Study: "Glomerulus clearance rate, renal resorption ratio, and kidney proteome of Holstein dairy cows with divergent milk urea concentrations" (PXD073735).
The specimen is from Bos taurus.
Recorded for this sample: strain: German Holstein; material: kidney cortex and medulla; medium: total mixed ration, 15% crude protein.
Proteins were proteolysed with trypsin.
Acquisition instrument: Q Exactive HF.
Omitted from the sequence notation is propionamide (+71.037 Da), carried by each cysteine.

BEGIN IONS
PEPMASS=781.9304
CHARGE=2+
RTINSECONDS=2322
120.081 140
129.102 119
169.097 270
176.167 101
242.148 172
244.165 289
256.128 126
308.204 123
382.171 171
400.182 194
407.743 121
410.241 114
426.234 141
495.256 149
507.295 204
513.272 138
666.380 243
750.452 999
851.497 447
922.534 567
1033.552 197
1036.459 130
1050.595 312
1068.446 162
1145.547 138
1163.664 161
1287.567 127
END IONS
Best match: SGSPALQATPPAVAAPK (strong)
Mods: none
Calculated monoisotopic mass: 1561.8464 Da
Precursor error: -0.1 ppm
Matched intensity: 80%
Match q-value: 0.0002
Neutral mass: 1561.846 Da
Residues the ladder does not order: S1-S3, P4-A5, P10-A15, P16-K17
Labelled peaks:
mz,ion
244.165,y2
750.452,y8
851.497,y9
922.534,y10
1050.595,y11
1163.664,y12
666.380,y14^2
400.182,b5
513.272,b6
129.102,y1-H2O
1033.552,y11-NH3
382.171,b5-H2O
495.256,b6-H2O
169.097,internal PA
242.148,internal LQ
256.128,internal SPA
410.241,internal PALQ
507.295,internal PPAVAA